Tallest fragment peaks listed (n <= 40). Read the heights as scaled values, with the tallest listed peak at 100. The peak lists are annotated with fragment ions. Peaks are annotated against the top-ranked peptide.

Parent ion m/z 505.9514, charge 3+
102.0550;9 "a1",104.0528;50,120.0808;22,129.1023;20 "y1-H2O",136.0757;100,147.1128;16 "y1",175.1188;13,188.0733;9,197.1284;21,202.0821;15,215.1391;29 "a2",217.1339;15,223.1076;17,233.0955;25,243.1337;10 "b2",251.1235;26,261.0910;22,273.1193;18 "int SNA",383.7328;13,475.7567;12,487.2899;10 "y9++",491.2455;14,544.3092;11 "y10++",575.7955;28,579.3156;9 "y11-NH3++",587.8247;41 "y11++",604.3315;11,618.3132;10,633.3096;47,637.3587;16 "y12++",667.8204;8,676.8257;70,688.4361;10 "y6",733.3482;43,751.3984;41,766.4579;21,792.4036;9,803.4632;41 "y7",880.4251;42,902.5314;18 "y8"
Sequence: ELVSNAVDATQKLK
Estimated probability: 99%
PTMs: none
Calculated mass: 1514.8304 Da
Cleavages seen: 8 of 13
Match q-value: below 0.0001
Observed mass: 1514.832 Da
Stretches of unproven order: E1-L2, A9-L13

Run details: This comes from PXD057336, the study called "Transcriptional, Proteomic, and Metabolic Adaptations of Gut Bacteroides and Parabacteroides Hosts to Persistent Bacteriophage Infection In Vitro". Digestion: trypsin. Recorded with HCD fragmentation (instrument: Orbitrap Exploris 480).